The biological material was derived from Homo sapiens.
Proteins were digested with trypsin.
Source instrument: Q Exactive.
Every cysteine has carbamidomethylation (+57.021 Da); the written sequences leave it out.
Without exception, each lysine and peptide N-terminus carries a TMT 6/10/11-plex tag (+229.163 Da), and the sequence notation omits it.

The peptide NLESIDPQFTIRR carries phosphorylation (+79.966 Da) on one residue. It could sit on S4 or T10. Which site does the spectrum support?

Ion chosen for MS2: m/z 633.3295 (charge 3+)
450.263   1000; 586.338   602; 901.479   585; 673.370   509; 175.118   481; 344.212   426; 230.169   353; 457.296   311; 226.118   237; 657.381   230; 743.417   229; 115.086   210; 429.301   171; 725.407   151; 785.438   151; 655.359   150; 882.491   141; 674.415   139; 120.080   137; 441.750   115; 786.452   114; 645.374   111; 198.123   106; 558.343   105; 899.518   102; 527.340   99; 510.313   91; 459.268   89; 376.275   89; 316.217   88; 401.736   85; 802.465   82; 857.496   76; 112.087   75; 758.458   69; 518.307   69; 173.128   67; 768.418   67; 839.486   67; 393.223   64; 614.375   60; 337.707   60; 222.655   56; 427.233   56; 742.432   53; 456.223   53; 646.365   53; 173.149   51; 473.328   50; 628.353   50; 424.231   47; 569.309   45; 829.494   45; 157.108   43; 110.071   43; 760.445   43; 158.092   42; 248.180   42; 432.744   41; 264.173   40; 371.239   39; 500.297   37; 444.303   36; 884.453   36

NLESIDPQFT(+79.97)IRR, with T10 as the site. It is T10, and not S4, that fits b(4) at 673.370, b(5) at 786.452 and b(6) at 901.479.

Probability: 99%
Ions assigned: y(1) (175.118), y(3) (444.303), y(3) 2+ (222.655), b(1) (344.212), b(2) (457.296), b(3) (586.338), b(4) (673.370), b(5) (786.452), b(6) (901.479), y(1)-H2O (157.108), y(1)-NH3 (158.092), y(4)-H3PO4 (527.340), y(4)-H3PO4 2+ (264.173), y(5)-H3PO4 2+ (337.707), y(6)-H3PO4 (802.465), y(6)-H3PO4 2+ (401.736), y(7)-H3PO4 (899.518), y(7)-H3PO4 2+ (450.263), b(3)-NH3 (569.309), b(4)-H2O (655.359), b(6)-NH3 (884.453), a(1) (316.217), a(2) (429.301), a(3) (558.343), a(4) (645.374), a(5) (758.458), int PQ-CO (198.123), int PQ (226.118), imm. R-NH3 (112.087), imm. F (120.080), intact tag (230.169)